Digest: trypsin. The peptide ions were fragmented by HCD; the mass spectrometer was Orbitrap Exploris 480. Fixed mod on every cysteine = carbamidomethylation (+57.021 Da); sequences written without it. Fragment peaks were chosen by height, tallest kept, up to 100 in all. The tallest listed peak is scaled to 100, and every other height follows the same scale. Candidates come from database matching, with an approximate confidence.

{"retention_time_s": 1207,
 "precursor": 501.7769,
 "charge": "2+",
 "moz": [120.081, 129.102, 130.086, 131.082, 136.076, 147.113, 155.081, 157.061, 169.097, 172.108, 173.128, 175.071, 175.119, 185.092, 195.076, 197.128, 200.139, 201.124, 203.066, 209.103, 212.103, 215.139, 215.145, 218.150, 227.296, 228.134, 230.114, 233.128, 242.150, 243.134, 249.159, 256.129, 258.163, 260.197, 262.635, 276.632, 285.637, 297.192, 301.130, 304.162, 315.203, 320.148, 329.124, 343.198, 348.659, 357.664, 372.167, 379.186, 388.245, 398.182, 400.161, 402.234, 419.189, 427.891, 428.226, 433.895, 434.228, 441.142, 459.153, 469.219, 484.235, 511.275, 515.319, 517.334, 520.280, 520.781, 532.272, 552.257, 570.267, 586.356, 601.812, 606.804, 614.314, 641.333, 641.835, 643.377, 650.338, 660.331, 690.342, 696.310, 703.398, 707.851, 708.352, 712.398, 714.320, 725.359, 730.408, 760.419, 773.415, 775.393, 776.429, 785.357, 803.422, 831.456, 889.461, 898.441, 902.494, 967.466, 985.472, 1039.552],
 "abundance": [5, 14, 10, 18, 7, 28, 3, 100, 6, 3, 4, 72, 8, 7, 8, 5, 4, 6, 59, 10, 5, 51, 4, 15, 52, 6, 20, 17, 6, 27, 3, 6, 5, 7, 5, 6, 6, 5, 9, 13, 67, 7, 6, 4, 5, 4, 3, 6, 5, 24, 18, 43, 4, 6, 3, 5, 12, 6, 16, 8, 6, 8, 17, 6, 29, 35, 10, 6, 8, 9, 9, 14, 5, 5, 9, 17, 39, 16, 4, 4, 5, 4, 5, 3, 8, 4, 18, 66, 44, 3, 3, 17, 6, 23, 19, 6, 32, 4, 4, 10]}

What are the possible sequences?
LEGGESAVLK
Match confidence: 99%
Other contenders: none found

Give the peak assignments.
y_1-H2O = 129.102 | y_1-NH3 = 130.086 | y_1 = 147.113 | a_2 = 215.139 | b_2 = 243.134 | y_2 = 260.197 | y_7-H2O 2+ = 343.198 | y_5 = 517.334 | y_7 = 703.398 | y_8 = 760.419 | y_9 = 889.461
Looks chimeric with: SDPYHATSGALSPAK (3+), giving b_2 = 203.066 | y_2 = 218.150 | y_3 = 315.203 | y_4 = 402.234 | y_5 = 515.319 | y_6 = 586.356 | y_7 = 643.377 | y_8 = 730.408 | y_9 = 831.456 | y_10 = 902.494 | y_11 = 1039.552